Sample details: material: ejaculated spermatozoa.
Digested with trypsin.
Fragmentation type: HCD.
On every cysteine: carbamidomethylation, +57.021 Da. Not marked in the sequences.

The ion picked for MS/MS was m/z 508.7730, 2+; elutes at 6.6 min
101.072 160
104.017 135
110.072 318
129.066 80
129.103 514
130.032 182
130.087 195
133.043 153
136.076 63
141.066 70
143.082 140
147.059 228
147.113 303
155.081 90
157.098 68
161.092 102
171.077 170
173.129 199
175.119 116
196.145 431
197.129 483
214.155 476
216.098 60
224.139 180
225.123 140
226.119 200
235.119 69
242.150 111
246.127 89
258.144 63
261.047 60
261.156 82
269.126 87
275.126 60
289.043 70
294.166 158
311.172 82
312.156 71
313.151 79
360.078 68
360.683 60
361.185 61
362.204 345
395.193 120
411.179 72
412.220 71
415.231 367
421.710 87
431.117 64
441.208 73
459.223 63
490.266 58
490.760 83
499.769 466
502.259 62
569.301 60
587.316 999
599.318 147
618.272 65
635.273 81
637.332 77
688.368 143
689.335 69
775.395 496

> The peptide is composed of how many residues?
Residues: 9.

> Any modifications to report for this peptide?
Negative.

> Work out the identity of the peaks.
y1 at 147.113; y3 at 362.204; y4 at 490.266; y5 at 587.316; y5^2 at 294.166; y6 at 688.368; y7 at 775.395; b2 at 242.150; y1-H2O at 129.103; y1-NH3 at 130.087; y2-NH3 at 258.144; y5-H2O at 569.301; b2-H2O at 224.139; b2-NH3 at 225.123; b3-H2O at 311.172; b3-NH3 at 312.156; b4-H2O at 412.220; b6-H2O at 637.332; a1 at 101.072; a2 at 214.155; prec-H2O^2 at 499.769; internal QS at 216.098; internal PQ at 226.119; internal PQS at 313.151; internal PQSQ at 441.208

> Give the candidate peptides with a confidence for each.
- QLSTPQSQK: 0.99

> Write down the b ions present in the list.
b2.

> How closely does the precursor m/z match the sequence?
The theoretical value, m/z 508.7722, yields a relative error of +1.6 ppm.

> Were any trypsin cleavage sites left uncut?
Missed cleavages: none.